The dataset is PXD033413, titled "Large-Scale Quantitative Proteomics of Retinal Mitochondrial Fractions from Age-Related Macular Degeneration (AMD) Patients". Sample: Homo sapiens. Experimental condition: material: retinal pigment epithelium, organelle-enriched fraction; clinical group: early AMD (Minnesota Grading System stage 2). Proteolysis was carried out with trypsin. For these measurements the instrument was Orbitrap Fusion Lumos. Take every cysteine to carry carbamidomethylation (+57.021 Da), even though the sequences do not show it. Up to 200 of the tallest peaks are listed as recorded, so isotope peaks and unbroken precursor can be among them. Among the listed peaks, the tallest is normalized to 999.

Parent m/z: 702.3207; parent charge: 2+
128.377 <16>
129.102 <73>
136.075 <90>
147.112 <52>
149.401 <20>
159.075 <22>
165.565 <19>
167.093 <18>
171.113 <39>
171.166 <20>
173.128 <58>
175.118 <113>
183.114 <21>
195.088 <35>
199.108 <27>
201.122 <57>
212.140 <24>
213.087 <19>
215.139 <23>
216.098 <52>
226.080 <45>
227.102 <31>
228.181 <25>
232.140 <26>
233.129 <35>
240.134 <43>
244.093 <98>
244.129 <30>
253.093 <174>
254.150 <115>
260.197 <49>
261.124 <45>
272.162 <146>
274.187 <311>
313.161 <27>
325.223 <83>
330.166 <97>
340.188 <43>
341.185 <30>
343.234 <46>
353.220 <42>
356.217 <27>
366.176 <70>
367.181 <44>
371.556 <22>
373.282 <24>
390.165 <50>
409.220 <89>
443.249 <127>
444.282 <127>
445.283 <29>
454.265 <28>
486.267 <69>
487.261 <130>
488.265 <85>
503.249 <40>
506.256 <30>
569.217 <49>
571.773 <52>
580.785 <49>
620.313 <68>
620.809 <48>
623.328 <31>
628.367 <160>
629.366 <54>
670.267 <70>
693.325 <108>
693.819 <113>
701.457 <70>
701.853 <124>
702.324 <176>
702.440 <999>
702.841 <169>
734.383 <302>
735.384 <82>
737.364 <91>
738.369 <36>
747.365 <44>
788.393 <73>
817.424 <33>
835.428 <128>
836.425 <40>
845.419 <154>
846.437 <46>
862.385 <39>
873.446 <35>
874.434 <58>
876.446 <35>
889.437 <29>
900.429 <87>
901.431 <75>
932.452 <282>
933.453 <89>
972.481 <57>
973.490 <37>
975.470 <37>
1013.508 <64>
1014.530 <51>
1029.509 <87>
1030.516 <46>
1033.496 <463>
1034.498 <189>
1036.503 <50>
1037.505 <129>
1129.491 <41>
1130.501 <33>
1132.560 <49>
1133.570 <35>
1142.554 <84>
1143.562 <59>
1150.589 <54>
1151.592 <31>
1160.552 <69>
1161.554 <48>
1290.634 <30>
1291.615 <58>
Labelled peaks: 175.118 [y1+ +R], 409.220 [y3+ +YA], 734.383 [y6+ +PLD], 835.428 [y7+ +T], 972.481 [y8+ +H], 1029.509 [y9+ +G], 1160.552 [y10+ +M], 580.785 [y10++], 244.093 [b2+ +NE], 569.217 [b5+ +MGH], 670.267 [b6+ +T], 620.313 [y5-NH3+], 817.424 [y7-H2O+], 506.256 [y9-H2O++], 1142.554 [y10-H2O+], 571.773 [y10-H2O++], 226.080 [b2-H2O+], 862.385 [b8-H2O+], 216.098 [a2+], 693.325 [precursor-H2O++], 693.819 [precursor-NH3++], 702.324 [precursor++], 136.075 [Y immonium], 735.384 [y6+ isotope], 836.425 [y7+ isotope], 973.490 [y8+ isotope], 1030.516 [y9+ isotope], 1143.562 [y10-H2O+ isotope], 1161.554 [y10+ isotope]
Candidate sequences: {"NEMGHTPLDYAR": "99%"}
Elemental formula: C59H90N18O20S; Share of listed intensity explained: 25%; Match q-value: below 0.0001; Protein match: Mitochondrial disaggregase (CLPB, Q9H078); Organism: Homo sapiens; Measured neutral mass: 1402.627 Da
Likely also present: DHLYGTLDPNTR, 2+, precursor 701.34. Ions: 253.093 [b2+], 366.176 [b3+], 487.261 [y4+], 873.446 [y8+], 1036.503 [y9+]